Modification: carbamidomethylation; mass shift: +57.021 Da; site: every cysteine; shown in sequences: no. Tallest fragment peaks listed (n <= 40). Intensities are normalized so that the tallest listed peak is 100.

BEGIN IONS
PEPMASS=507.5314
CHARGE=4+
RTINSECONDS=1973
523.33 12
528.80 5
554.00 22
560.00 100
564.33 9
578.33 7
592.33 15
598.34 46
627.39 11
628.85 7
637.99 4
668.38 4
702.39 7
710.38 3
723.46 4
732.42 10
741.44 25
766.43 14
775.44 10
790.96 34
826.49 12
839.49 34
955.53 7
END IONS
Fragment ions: 523.33 (y(4)), 560.00 (y(14)^3+), 598.34 (y(15)^3+), 723.46 (internal PVERIK), 732.42 (y(12)-18^2+), 741.44 (y(12)^2+), 790.96 (y(13)^2+), 826.49 (y(7)), 839.49 (y(14)^2+), 955.53 (y(8))
Proposed sequence: SFDPVERIKEGFVTFKK, very likely, 90%
Mass error: +3.8 ppm
Explained intensity: 71%
Bonds covered: 7 of 16
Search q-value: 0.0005

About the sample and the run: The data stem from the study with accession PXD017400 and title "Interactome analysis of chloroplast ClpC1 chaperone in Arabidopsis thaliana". Sampled organism(s): Arabidopsis thaliana. Strep-Tactin XT affinity purification, SDS-PAGE, 6 gel slices per lane, in-gel trypsin digestion, nanoLC C18 100 min gradient, Q Exactive data-dependent MS/MS. Experimental condition: material: rosette leaf, StrepTactin affinity eluate. The proteins were cleaved with trypsin. MS instrument: Q Exactive.